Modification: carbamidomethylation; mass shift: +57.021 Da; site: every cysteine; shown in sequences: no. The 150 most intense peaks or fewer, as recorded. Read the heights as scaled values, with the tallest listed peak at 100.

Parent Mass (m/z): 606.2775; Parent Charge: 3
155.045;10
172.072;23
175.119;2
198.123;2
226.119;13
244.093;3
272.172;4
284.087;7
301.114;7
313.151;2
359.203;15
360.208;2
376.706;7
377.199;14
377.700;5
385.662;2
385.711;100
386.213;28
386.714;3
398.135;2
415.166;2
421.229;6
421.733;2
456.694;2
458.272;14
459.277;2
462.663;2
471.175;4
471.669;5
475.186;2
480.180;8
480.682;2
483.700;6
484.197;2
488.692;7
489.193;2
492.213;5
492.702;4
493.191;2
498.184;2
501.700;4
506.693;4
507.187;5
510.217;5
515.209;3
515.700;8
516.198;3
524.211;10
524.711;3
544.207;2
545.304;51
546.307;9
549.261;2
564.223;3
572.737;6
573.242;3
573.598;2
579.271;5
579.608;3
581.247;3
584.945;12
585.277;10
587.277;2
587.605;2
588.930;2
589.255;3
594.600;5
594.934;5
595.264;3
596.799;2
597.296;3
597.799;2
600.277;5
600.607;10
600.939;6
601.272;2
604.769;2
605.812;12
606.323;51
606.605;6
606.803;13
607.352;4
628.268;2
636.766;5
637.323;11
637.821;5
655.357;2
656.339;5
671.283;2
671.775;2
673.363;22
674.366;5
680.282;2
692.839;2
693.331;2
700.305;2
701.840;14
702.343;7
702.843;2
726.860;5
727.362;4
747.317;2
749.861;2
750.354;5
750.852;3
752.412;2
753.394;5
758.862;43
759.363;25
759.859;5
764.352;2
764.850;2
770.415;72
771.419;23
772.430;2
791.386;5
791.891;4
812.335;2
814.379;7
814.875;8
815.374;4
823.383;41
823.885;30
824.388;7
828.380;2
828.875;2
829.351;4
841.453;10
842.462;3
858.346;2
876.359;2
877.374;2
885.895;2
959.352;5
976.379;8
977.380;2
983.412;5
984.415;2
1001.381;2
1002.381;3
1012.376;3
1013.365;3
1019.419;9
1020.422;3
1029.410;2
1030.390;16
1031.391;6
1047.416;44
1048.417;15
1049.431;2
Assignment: GNENEREM(+15.99)APQSVSPR
Certainty: near certain
Modifications: oxidation on M8; Chemical formula: C71H117N25O29S; Calculated mass: 1815.8170 Da; Precursor mass error: -3.5 ppm; Intensity explained: 81%; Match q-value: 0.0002; Source protein: Prospero homeobox protein 1 (Prox1, P48437); Location: 186-201; Protein's organism: Mus musculus; Residues the ladder does not order: G1-N2
What each peak is:
175.119	y1
272.172	y2
359.203	y3
458.272	y4
545.304	y5
673.363	y6
770.415	y7
385.711	y7^2+
841.453	y8
421.229	y8^2+
637.323	y11^2+
701.840	y12^2+
758.862	y13^2+
823.383	y14^2+
549.261	y14^3+
172.072	b2
301.114	b3
700.305	b6
829.351	b7
976.379	b8
488.692	b8^2+
1047.416	b9
524.211	b9^2+
572.737	b10^2+
636.766	b11^2+
680.282	b12^2+
655.357	y6-H2O
656.339	y6-NH3
752.412	y7-H2O
753.394	y7-NH3
376.706	y7-H2O^2+
377.199	y7-NH3^2+
692.839	y12-H2O^2+
693.331	y12-NH3^2+
726.860	y13-CH4SO^2+
749.861	y13-H2O^2+
750.354	y13-NH3^2+
791.386	y14-CH4SO^2+
814.379	y14-H2O^2+
155.045	b2-NH3
284.087	b3-NH3
398.135	b4-NH3
959.352	b8-NH3
480.180	b8-NH3^2+
983.412	b9-CH4SO
1029.410	b9-H2O
1030.390	b9-NH3
515.209	b9-H2O^2+
515.700	b9-NH3^2+
564.223	b10-NH3^2+
671.283	b12-H2O^2+
671.775	b12-NH3^2+
1019.419	a9
584.945	prec-CH4SO^3+
600.277	prec-H2O^3+
600.607	prec-NH3^3+
198.123	internal-PQ-CO
226.119	internal-PQ
244.093	internal-NE
313.151	internal-PQS
360.208	y3 M+1
377.700	y7-NH3^2+ M+1
386.213	y7^2+ M+1
386.714	y7^2+ M+2
421.733	y8^2+ M+1
459.277	y4 M+1
480.682	b8-NH3^2+ M+1
489.193	b8^2+ M+1
516.198	b9-NH3^2+ M+1
524.711	b9^2+ M+1
546.307	y5 M+1
573.242	b10^2+ M+1
585.277	prec-CH4SO^3+ M+1
600.939	prec-NH3^3+ M+1
601.272	prec-NH3^3+ M+2
637.821	y11^2+ M+1
674.366	y6 M+1
702.343	y12^2+ M+1
702.843	y12^2+ M+2
727.362	y13-CH4SO^2+ M+1
750.852	y13-NH3^2+ M+1
759.363	y13^2+ M+1
759.859	y13^2+ M+2
771.419	y7 M+1
791.891	y14-CH4SO^2+ M+1
814.875	y14-H2O^2+ M+1
815.374	y14-H2O^2+ M+2
823.885	y14^2+ M+1
824.388	y14^2+ M+2
842.462	y8 M+1
977.380	b8 M+1
984.415	b9-CH4SO M+1
1020.422	a9 M+1
1031.391	b9-NH3 M+1
1048.417	b9 M+1

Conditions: Sample origin: Mus musculus. Sample details: strain: C57BL/6N; extract: nuclear lysate immunoprecipitation. Protease: trypsin. The instrument was Orbitrap Exploris 480, and the fragmentation method was HCD.